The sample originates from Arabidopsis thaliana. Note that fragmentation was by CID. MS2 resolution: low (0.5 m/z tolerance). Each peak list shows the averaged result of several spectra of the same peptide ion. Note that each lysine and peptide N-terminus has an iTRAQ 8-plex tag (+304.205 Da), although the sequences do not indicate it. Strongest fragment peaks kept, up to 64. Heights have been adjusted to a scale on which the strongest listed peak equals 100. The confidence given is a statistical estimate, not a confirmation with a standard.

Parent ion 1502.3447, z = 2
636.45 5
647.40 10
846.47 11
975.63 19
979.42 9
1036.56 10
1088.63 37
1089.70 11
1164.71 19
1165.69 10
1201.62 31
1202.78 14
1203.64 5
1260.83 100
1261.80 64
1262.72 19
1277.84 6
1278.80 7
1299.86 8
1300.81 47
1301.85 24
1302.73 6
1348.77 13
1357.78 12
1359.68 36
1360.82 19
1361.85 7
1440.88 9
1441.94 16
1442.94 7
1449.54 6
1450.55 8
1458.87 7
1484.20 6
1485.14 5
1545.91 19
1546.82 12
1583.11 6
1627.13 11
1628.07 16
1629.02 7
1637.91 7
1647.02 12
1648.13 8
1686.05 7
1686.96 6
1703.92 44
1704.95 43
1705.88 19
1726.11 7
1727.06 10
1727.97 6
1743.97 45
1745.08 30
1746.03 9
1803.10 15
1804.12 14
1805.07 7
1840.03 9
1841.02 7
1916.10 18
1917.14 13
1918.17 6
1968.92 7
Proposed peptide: SLAAAGAEILVGTWVPALNIFETSLR 0.90
PTMs: only the fixed ones
Formula: C131[13C]7H223N34[15N]O39
Theoretical neutral mass: 3002.6748 Da
Residues whose order the peaks leave open: S1-A4, A5-A7, P16-L18, N19-R26
Fragment matches:
mz,ion
647.40,b4
846.47,b7
975.63,b8
979.42,y8
1088.63,b9
1089.70,b9 M+1
1201.62,b10
1202.78,b10 M+1
1260.83,y11
1261.80,y11 M+1
1300.81,b11
1301.85,b11 M+1
1357.78,b12
1359.68,y12
1360.82,y12 M+1
1440.88,b13-18
1458.87,b13
1545.91,y13
1546.82,y13 M+1
1627.13,b14-18
1647.02,y14
1648.13,y14 M+1
1686.05,y15-18
1703.92,y15
1704.95,y15 M+1
1726.11,b15-18
1743.97,b15
1745.08,b15 M+1
1803.10,y16
1804.12,y16 M+1
1916.10,y17
1917.14,y17 M+1